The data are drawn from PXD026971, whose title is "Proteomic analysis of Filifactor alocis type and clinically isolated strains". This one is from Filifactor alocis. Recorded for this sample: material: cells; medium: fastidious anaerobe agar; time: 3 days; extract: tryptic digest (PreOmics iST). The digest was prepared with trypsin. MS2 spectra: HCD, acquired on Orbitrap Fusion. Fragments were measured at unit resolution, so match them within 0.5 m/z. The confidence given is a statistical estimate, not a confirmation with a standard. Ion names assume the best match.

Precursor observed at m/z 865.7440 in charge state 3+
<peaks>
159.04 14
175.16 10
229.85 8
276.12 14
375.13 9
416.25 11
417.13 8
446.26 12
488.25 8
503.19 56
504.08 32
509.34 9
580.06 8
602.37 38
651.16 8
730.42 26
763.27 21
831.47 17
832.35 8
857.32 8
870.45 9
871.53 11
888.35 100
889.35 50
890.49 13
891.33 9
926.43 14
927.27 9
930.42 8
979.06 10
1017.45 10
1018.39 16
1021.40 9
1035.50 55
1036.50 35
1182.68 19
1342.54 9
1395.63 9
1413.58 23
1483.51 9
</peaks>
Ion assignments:
- 175.16: y1 +R
- 276.12: y2 +T
- 375.13: y3 +V
- 446.26: y4 +A
- 503.19: y5 +G
- 602.37: y6 +V
- 730.42: y7 +Q
- 831.47: y8 +T
- 888.35: y9 +G
- 1035.50: y10 +F
- 1182.68: y11 +F
- 763.27: b7
- 926.43: b8 +Y
- 1342.54: b11 +WDD
- 1413.58: b12 +A
- 870.45: y9-H2O
- 871.53: y9-NH3
- 1017.45: y10-H2O
- 1395.63: b12-H2O
- 416.25: y8^2+ or b4-H2O
- 159.04: Imm-W
- 832.35: y8 isotope
- 889.35: y9 isotope
- 927.27: b8 isotope
- 1036.50: y10 isotope
ID: FGTQSEIYWDDAFFGTQVGAVTR
Estimated confidence: 99%
Other possibilities: n/a
Modified residues: none | Formula: C119H167N29O37 | Monoisotopic mass: 2594.2078 Da | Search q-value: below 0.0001 | Residues the ladder does not order: F1-I7, W9-D11